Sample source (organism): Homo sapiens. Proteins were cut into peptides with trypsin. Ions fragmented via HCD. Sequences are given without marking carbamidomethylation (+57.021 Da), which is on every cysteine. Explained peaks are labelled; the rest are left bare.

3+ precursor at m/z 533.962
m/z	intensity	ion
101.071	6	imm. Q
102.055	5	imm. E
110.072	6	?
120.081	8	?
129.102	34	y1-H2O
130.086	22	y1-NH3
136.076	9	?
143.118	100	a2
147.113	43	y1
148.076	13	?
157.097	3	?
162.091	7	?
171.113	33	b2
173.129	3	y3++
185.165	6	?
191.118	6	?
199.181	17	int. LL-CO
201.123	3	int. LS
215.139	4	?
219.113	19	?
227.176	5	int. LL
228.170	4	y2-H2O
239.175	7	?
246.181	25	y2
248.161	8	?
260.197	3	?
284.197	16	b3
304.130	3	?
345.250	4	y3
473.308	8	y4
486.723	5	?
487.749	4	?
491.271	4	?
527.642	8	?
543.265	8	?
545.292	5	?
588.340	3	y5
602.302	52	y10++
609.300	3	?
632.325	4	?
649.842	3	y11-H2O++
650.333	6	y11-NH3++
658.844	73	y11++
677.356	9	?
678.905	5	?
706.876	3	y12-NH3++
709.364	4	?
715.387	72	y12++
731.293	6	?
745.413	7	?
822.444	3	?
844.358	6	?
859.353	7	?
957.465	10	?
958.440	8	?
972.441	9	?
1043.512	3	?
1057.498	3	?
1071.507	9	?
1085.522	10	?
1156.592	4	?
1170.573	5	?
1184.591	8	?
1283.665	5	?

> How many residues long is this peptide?
The peptide is 14 residues long.

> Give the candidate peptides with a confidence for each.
{"GLLLSRENEDQVVK": "99%"}

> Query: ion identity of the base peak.
m/z: 143.118 | Ion: a2 | Description: the first 2 residues (GL), charge 1+, minus CO

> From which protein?
2-hydroxyacyl-CoA lyase 2 (ILVBL, A1L0T0), residues 586 to 599.

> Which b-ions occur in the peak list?
b2 and b3.